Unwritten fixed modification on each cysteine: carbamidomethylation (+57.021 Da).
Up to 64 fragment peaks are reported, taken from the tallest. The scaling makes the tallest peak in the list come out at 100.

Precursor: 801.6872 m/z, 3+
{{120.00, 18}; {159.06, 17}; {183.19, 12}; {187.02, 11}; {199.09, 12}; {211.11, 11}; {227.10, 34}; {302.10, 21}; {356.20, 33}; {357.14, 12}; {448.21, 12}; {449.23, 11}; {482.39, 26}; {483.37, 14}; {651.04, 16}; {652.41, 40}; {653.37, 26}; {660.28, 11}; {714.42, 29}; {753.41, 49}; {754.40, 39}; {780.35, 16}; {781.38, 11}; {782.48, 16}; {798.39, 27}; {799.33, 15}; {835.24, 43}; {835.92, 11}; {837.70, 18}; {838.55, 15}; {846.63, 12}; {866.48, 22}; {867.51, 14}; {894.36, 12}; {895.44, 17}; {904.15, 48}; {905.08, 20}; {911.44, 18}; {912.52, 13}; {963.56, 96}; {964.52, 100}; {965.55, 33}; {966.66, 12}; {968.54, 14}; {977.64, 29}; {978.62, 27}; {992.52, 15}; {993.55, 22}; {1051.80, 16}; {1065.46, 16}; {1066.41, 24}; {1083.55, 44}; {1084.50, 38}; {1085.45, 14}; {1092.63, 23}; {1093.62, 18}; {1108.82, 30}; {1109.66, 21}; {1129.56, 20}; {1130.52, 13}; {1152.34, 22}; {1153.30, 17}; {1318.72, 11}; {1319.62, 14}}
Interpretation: VSDFFDQSSFLHNEMEWQR as its M+1 isotope
Estimated confidence: 45%
Alternatives: VSDFFDQSSFLHN[+0.9840]EMEWQR (prob. 25%); VSDFFDQ[+0.9840]SSFLHNEMEWQR (prob. 15%); VSDFFDQSSFLHNEMEWQ[+0.9840]R (prob. 5%)
Protein match: Inositol 1,4,5-trisphosphate-gated calcium channel ITPR3 (ITPR3, Q14573) | Residues: 2168-2186 | Observed mass: 2402.040 Da (M+1 peak)
Matched peaks, taking the likeliest candidate:
imm. F	120.00
imm. W	159.06
b2	187.02
b3	302.10
b6++	356.20
y15+++	652.41
y12++	782.48
y13++	846.63
y14++	904.15
y15-H2O++	968.54
y15++	977.64
y7	992.52
y17++	1108.82
y8	1129.56
y8 M+1	1130.52
y18++	1152.34

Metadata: The sample was prepared from Homo sapiens. enzyme=trypsin. Run on Orbitrap Eclipse, fragmented with HCD. Expect fragment mass errors of up to 0.5 m/z.